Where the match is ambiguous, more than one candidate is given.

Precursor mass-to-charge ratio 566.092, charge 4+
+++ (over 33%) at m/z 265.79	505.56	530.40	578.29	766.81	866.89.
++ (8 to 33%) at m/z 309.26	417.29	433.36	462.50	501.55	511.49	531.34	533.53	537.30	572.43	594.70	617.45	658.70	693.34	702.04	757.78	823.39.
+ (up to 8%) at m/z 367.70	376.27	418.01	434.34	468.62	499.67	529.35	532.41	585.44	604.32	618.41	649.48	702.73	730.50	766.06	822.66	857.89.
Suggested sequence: (tmt)-K(tmt)FVPAVSQSELSPGK(tmt), 99%
Molecular formula: C95[13C]12H176N21[15N]3O28
Monoisotopic mass: 2260.3400 Da
Matched intensity: 69%
From protein: Rieske domain-containing protein (PECAL_6P00680, A0A8J2T231)
Protein's organism: Pelagomonas calceolata
Order not shown by the fragments: K1-V3, P4-A5, V6-S7
Fragment matches:
- 265.79: y(3)(2+)
- 309.26: y(4)(2+)
- 376.27: y(1)
- 417.29: b(3)(2+)
- 433.36: y(2)
- 434.34: y(2)+i
- 501.55: b(5)(2+)
- 530.40: y(3)
- 531.34: y(3)+i
- 572.43: y(9)-H2O(2+)
- 585.44: b(7)-H2O(2+)
- 594.70: b(7)(2+)
- 617.45: y(4)
- 618.41: y(4)+i
- 649.48: b(8)-H2O(2+)
- 658.70: b(8)(2+)
- 702.04: b(9)(2+)
- 730.50: y(5)
- 757.78: b(10)-H2O(2+)
- 766.81: b(10)(2+)
- 823.39: b(11)(2+)
- 866.89: b(12)(2+)

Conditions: The sample is from Pelagomonas calceolata. Digestion was done with trypsin. Acquisition details: instrument LTQ Orbitrap Velos, fragmentation CID. MS2 resolution: low (0.5 m/z tolerance).